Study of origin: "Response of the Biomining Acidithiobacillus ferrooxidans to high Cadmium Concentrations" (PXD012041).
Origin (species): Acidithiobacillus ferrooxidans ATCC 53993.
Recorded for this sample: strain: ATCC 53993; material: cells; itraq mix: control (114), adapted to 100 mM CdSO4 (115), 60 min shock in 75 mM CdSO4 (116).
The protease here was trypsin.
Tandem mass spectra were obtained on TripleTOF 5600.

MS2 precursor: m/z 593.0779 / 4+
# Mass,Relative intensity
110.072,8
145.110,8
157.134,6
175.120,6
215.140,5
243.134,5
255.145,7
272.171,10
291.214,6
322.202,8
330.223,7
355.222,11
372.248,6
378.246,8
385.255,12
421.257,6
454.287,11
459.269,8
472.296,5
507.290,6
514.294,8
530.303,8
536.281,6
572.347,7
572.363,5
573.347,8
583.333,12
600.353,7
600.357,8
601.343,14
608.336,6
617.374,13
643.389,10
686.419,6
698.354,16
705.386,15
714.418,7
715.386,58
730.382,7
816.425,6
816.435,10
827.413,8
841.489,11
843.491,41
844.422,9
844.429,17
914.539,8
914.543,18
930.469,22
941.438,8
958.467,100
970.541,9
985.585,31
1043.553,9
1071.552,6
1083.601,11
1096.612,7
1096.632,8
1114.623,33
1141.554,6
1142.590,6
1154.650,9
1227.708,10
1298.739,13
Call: [iTRAQ4plex]-ARVEDENIALEAAGK[iTRAQ4plex]ELPR, probability 0.99
Mods: an iTRAQ 4-plex tag on the N-terminus and an iTRAQ 4-plex tag on K15
Monoisotopic mass: 2368.2954 Da
Precursor error: -5.4 ppm
Explained intensity: 67%
Protein: DNA-directed RNA polymerase subunit beta' (rpoC, B7J461)
Position in protein: 1270-1288
Residues whose order the peaks leave open: A1-R2, V3-E4, A13-K15
Peaks accounted for:
| m/z | ion |
|---|---|
| 145.11 | whole tag |
| 175.12 | y1 |
| 215.14 | internal LE-CO |
| 243.13 | internal LE |
| 255.15 | y2-NH3 |
| 272.17 | y2 |
| 330.22 | internal GK[iTRAQ4plex] |
| 355.22 | b2-NH3 |
| 372.25 | b2 |
| 385.26 | y3 |
| 454.29 | b3-NH3 |
| 459.27 | internal GK[iTRAQ4plex]E |
| 472.30 | internal AAGK[iTRAQ4plex] |
| 514.29 | y4 |
| 530.30 | internal AGK[iTRAQ4plex]E |
| 536.28 | b8^2 |
| 572.35 | internal GK[iTRAQ4plex]EL |
| 572.36 | a4 |
| 583.33 | b4-NH3 |
| 600.36 | b4 |
| 698.35 | b5-NH3 |
| 715.39 | b5 |
| 816.44 | a6 |
| 827.41 | b6-NH3 |
| 844.43 | b6 |
| 914.54 | y7 |
| 930.47 | a7 |
| 941.44 | b7-NH3 |
| 958.47 | b7 |
| 985.59 | y8 |
| 1043.55 | a8 |
| 1071.55 | b8 |
| 1096.63 | y9-H2O |
| 1114.62 | y9 |
| 1142.59 | b9 |
| 1227.71 | y10 |
| 1298.74 | y11 |